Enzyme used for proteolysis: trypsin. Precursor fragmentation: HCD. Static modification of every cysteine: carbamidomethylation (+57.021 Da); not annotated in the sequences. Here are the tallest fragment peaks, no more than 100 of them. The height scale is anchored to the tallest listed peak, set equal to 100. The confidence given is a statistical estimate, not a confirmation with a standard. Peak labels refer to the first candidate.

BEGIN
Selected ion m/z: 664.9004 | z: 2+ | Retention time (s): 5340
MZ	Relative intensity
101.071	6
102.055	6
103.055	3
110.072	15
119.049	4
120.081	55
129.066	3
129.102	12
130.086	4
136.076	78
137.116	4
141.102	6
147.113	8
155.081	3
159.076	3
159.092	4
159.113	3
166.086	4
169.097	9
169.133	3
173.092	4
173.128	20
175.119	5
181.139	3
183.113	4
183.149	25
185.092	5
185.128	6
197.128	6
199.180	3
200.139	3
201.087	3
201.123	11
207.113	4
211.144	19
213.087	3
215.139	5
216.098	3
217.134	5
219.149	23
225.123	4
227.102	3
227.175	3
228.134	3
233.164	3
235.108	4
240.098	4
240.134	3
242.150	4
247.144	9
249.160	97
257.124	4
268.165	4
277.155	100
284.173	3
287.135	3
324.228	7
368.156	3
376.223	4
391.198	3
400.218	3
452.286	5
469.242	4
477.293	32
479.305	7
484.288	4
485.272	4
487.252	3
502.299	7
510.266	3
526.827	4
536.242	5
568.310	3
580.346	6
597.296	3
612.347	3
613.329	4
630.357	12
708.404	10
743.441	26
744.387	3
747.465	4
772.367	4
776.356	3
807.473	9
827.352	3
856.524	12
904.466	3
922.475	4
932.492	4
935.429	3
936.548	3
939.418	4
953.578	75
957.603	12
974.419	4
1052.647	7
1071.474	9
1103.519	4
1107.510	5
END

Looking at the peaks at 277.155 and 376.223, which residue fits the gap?
The residue mass of valine (V) is 99.068, which matches the gap of 99.068.

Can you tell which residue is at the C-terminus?
Lysine, written K.

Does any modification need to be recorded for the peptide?
None to report.

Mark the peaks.
y1 +K (147.113), y4 +QQV (502.299), y5 +Q (630.357), y6 +L (743.441), y7 +L (856.524), y8 +P (953.578), y8++ (477.293), y9 +V (1052.647), y9++ (526.827), b2 +YL (277.155), b3 +V (376.223), y1-H2O (129.102), y1-NH3 (130.086), y4-H2O (484.288), y4-NH3 (485.272), y5-NH3 (613.329), y8-NH3 (936.548), a2 (249.160), int(VP-CO) (169.133), int(PL-CO) (183.149), int(VP) (197.128), int(LL-CO) (199.180), int(QV-CO) (200.139), int(PL) (211.144), int(LL) (227.175), int(QV) (228.134), int(LQ) (242.150), int(QQ) (257.124), int(PLL) (324.228), int(PLLQ) (452.286), int(PLLQQ) (580.346), int(PLLQQQ) (708.404), immonium Q (101.071), immonium Y (136.076)

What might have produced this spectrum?
YLVPLLQQQVK
Confidence: high, 99%

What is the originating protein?
Huntingtin (HTT, P42858), residues 320 to 330.

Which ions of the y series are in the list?
y1, y4, y5, y6, y7, y8 and y9.